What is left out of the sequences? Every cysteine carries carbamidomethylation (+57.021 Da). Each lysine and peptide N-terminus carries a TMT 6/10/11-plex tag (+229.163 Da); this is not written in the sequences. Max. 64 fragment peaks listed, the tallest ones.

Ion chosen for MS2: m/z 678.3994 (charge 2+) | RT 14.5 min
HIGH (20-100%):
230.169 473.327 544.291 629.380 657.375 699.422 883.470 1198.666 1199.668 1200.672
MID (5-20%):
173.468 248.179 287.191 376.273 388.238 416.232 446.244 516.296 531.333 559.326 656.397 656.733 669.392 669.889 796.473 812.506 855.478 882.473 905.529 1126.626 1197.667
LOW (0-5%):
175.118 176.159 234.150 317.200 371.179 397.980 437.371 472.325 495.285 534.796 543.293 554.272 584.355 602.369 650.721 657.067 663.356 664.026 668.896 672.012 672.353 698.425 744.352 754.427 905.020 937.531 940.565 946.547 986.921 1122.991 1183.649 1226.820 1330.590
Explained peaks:
- tag ion, 230.169
- b_1, 287.191
- y_1, 376.273
- a_2, 388.238
- b_2, 416.232
- y_2, 473.327
- a_3, 516.296
- b_3, 544.291
- y_3-18, 584.355
- y_3, 602.369
- a_4, 629.380
- b_4, 657.375
- parent-18(2+), 669.392
- parent-17(2+), 669.889
- y_4, 699.422
- b_5, 754.427
- y_5, 812.506
- a_6, 855.478
- b_6, 883.470
- y_6, 940.565
Match: GEQIPEPK (prob. 99%)
Modified residues: only the fixed ones; Formula: C55[13C]8H104N12[15N]2O18; Monoisotopic mass: 1354.7862 Da; Explained intensity: 63%; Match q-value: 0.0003; Observed mass: 1354.784 Da; Order taken from the database: none

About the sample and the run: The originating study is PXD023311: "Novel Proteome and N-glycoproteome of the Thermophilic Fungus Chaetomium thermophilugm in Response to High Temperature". Species sampled: Thermochaetoides thermophila. Sample conditions: strain: CGMCC 3.17990; material: mycelium; medium: CCM medium; time: 3 days growth; temperature: 30, 50 and 55 °C mixed in one TMT set; fraction: 8. Cleavage enzyme: trypsin. Note that the data were acquired on Q Exactive Plus with HCD fragmentation.